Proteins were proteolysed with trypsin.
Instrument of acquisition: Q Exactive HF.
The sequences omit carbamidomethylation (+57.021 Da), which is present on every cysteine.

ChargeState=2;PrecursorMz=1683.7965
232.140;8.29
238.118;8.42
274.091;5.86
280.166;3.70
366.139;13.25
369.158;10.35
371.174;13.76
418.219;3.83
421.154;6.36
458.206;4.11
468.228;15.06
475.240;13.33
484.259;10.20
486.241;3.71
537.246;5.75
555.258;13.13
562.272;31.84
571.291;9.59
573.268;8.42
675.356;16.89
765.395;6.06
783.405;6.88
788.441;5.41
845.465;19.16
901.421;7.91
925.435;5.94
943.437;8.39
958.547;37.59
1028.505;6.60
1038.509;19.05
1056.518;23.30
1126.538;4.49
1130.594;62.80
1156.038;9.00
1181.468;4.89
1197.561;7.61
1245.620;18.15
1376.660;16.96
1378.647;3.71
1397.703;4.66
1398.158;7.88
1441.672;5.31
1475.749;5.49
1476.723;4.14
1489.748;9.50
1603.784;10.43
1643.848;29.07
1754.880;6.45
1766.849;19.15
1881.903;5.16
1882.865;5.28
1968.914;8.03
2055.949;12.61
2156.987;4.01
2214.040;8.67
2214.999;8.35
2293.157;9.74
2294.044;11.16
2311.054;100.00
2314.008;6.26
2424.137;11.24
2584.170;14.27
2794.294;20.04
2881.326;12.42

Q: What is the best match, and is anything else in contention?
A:
#1 MGPTVSPICLPGTSSDYNLMDGDLGLISGWGR 0.99

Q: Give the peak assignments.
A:
232.140: y2
418.219: y3
475.240: y4
562.272: y5
675.356: y6
788.441: y7
845.465: y8
958.547: y9
1130.594: y11
1245.620: y12
1376.660: y13
1489.748: y14
1603.784: y15
1766.849: y16
1968.914: y18
2055.949: y19
2156.987: y20
2311.054: y22
1156.038: y22 2+
2424.137: y23
2584.170: y24
2794.294: y26
2881.326: y27
486.241: b5
573.268: b6
783.405: b8
943.437: b9
1056.518: b10
369.158: b4-H2O
468.228: b5-H2O
555.258: b6-H2O
765.395: b8-H2O
925.435: b9-H2O
1038.509: b10-H2O
371.174: int PIC
458.206: int SPIC
484.259: int PICL

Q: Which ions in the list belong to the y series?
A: y2, y3, y4, y5, y6, y7, y8, y9, y11, y12, y13, y14, y15, y16, y18, y19, y20, y22, y23, y24, y26 and y27.

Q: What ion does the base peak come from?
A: You are looking at y22 at m/z 2311.054, which corresponds to the last 22 residues (PGTSSDYNLMDGDLGLISGWGR), charge 1+.

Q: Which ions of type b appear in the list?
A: b5, b6, b8, b9 and b10.

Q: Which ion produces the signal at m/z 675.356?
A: Peak m/z 675.356 -> y6: the last 6 residues (ISGWGR), charge 1+.